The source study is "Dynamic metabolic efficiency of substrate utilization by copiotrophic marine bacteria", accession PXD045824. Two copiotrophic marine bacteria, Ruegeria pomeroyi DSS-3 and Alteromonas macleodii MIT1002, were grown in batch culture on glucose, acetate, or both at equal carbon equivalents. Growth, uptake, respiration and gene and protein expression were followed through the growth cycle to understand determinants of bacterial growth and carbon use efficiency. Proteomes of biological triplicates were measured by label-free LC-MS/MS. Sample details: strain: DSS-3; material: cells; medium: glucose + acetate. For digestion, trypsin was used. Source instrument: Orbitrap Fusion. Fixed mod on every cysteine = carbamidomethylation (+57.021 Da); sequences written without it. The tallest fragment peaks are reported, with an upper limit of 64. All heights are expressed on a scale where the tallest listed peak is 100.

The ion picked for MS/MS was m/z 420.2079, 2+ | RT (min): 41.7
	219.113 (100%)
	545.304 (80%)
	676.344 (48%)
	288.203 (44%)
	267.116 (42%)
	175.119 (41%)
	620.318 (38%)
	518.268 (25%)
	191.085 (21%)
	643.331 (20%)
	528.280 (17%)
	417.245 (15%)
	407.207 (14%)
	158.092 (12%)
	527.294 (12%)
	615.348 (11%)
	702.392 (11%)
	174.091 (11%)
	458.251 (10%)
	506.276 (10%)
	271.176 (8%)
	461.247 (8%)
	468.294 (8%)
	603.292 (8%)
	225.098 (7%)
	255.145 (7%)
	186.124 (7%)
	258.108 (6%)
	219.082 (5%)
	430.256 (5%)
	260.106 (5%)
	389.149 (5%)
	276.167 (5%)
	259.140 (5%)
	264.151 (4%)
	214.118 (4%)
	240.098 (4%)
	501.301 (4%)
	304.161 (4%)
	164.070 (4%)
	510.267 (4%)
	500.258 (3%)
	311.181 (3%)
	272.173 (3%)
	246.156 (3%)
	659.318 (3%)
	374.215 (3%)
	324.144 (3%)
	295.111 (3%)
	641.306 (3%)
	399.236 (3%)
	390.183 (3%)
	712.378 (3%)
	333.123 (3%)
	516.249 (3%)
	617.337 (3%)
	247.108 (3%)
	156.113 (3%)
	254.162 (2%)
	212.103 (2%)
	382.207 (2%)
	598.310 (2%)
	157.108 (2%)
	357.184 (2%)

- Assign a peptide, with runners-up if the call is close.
    AFM[Oxidation]GELR | 95%

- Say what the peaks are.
  175.119 -> y1 | 288.203 -> y2 | 417.245 -> y3 | 219.113 -> b2 | 157.108 -> y1-H2O | 158.092 -> y1-NH3 | 271.176 -> y2-NH3 | 399.236 -> y3-H2O | 603.292 -> y5-H2O
Probably co-isolated: SMNVMTR, charge 2, m/z 419.70; its peaks: 276.167 -> y2 | 333.123 -> b3 | 407.207 -> y3 | 506.276 -> y4 | 620.318 -> y5